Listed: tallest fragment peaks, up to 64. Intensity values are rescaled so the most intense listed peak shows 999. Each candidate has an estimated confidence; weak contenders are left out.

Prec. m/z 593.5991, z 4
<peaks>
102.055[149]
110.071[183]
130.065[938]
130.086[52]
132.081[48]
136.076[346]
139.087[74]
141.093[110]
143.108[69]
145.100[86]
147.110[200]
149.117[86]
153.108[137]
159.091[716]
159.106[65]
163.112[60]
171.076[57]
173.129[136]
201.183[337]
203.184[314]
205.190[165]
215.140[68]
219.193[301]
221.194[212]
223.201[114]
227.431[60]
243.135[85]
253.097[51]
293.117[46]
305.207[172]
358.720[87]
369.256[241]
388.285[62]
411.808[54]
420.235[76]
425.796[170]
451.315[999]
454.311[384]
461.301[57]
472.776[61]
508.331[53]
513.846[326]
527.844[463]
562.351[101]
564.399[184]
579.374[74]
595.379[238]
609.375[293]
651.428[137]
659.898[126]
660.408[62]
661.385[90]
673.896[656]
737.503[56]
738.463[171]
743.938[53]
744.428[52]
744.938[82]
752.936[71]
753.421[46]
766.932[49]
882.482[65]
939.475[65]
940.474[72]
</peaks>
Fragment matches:
102.06  immonium E
136.08  immonium Y
159.09  immonium W
369.26  b1(2+)
425.80  b2(2+)
451.32  y1
454.31  b3(2+)
527.84  b4(2+)
564.40  y2
609.38  b5(2+)
651.43  y3
673.90  b6(2+)
737.50  b1
738.46  y4
766.93  b7(2+)
Interpretation: [iTRAQ8plex]-K[iTRAQ8plex]LGFYEWTSSLK[iTRAQ8plex], confident
Mods: an iTRAQ 8-plex tag on the N-terminus, an iTRAQ 8-plex tag on K1 and an iTRAQ 8-plex tag on K12 | Elemental formula: C91[13C]21H175N24[15N]3O28 | Monoisotopic mass: 2370.3715 Da | Intensity explained: 45% | From protein: Alpha-galactosidase (GLA, A0A452EX54) | Species: Capra hircus

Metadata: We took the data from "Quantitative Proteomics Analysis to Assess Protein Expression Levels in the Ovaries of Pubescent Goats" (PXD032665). Sample organism: Capra hircus. The study compares ovarian protein abundance between prepubertal and pubertal goats of an indigenous breed to find proteins linked to puberty onset. Left ovaries from three prepubertal and three pubertal goats were labelled with iTRAQ, pooled and analysed together by LC-MS/MS. The sample: strain: Anhui white goat; material: ovary; itraq mix: prepubertal and pubertal ovaries. Protease for the digest: trypsin. MS instrument: Q Exactive HF.